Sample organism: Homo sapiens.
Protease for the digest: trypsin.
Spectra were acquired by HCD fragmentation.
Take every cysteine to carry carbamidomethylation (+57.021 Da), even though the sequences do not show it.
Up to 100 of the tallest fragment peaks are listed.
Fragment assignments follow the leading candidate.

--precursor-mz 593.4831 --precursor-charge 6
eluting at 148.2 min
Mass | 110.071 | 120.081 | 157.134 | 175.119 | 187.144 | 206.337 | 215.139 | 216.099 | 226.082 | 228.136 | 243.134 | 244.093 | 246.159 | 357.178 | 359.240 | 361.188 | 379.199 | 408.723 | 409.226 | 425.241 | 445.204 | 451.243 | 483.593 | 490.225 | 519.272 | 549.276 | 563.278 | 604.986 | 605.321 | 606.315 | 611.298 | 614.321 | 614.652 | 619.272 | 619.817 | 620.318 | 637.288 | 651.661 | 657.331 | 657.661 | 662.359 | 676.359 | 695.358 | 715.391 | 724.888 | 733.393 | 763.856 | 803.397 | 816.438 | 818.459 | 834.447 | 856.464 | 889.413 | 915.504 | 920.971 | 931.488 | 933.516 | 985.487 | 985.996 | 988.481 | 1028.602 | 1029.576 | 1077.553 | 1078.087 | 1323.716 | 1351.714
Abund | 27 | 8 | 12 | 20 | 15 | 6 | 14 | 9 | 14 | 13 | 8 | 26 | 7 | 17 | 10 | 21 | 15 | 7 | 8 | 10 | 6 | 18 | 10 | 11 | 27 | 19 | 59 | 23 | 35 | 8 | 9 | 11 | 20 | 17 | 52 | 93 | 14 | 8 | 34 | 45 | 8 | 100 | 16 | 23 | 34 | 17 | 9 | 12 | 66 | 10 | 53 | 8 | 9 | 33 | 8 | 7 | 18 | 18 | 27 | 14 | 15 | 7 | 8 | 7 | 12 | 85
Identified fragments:
m/z 676.359: b(12)(2+)
m/z 620.318: y(5)
m/z 1351.714: b(12)
m/z 816.438: y(7)-H2O
m/z 563.278: b(10)(2+)
m/z 834.447: y(7)
m/z 619.817: b(11)(2+)
m/z 657.661: b(18)(3+)+i
m/z 724.888: b(13)(2+)
m/z 657.331: b(18)(3+)
m/z 915.504: y(8)-H2O
m/z 110.071: imm. H
m/z 519.272: y(4)
m/z 985.996: b(18)(2+)+i
m/z 244.093: internal NE
m/z 715.391: y(6)-H2O
m/z 361.188: internal PPPS[Dehydrated]
m/z 614.652: b(17)(3+)+i
m/z 175.119: y(1)
m/z 933.516: y(8)
m/z 451.243: b(12)(3+)
m/z 985.487: b(18)(2+)
m/z 357.178: internal LNE
m/z 733.393: y(6)
m/z 619.272: internal PPPS[Dehydrated]EE
m/z 1028.602: y(9)-H2O
m/z 187.144: internal TL-CO
m/z 988.481: b(9)
m/z 215.139: internal TL
m/z 226.082: internal NE-H2O
m/z 228.136: internal LN
m/z 1323.716: a(12)
m/z 614.321: b(17)(3+)
m/z 483.593: b(13)(3+)
m/z 359.240: y(3)
m/z 216.099: internal NT
m/z 611.298: b(11)-NH3(2+)
m/z 889.413: b(8)
m/z 920.971: b(17)(2+)
m/z 1077.553: b(20)(2+)
m/z 120.081: imm. F
m/z 243.134: internal EL
m/z 856.464: b(16)(2+)
m/z 408.723: y(7)-H2O(2+)
m/z 1029.576: y(9)-NH3
m/z 246.159: y(2)
m/z 445.204: b(8)(2+)
Matches:
- SGNTFRPEVHLLPPPS[Dehydrated]EELALNELVTLTCLAR | possible
- SGNTFRPEVHLLPPPSE[Dehydrated]ELALNELVTLTCLAR | unlikely
Neutral mass: 3554.855 Da